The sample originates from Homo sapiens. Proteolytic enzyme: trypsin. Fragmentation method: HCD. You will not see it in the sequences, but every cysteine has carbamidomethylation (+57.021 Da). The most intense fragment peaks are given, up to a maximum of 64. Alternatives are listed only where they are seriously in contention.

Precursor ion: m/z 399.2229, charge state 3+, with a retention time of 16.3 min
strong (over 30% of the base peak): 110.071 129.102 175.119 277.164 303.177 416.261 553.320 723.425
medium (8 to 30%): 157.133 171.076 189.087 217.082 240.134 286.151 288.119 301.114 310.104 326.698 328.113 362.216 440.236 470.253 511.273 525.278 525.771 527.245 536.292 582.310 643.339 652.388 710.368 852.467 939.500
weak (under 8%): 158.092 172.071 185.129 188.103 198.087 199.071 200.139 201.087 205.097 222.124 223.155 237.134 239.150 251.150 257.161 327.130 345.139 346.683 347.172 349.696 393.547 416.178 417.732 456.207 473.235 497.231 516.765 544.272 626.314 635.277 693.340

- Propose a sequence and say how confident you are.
  KQSEAVHLQR (confidence 99%)

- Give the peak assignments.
  175.12 is y1 +R; 303.18 is y2 +Q; 416.26 is y3 +L; 553.32 is y4 +H; 277.16 is y4++; 652.39 is y5 +V; 326.70 is y5++; 723.43 is y6 +A; 362.22 is y6++; 852.47 is y7 +E; 939.50 is y8 +S; 470.25 is y8++; 257.16 is b2 +KQ; 473.24 is b4 +SE; 544.27 is b5 +A; 643.34 is b6 +V; 511.27 is b9++ +HLQ; 158.09 is y1-NH3; 286.15 is y2-NH3; 536.29 is y4-NH3; 417.73 is y7-H2O++; 525.28 is y9-H2O++; 525.77 is y9-NH3++; 239.15 is b2-H2O; 240.13 is b2-NH3; 456.21 is b4-NH3; 527.25 is b5-NH3; 626.31 is b6-NH3; 393.55 is precursor-NH3+++; 189.09 is internal SE-CO; 199.07 is internal SE-H2O; 201.09 is internal EA; 217.08 is internal SE; 223.16 is internal HL-CO; 237.13 is internal VH; 251.15 is internal HL; 288.12 is internal SEA; 327.13 is internal QSE-H2O; 345.14 is internal QSE; 416.18 is internal QSEA; 110.07 is imm(H)

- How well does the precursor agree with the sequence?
  We calculate m/z 399.2229, so the error is 0.0 ppm.

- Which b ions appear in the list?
  b2, b4, b5, b6 and b9.

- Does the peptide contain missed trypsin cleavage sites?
  1; cleavage was missed after K1.

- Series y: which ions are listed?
  y1, y2, y3, y4, y5, y6, y7 and y8.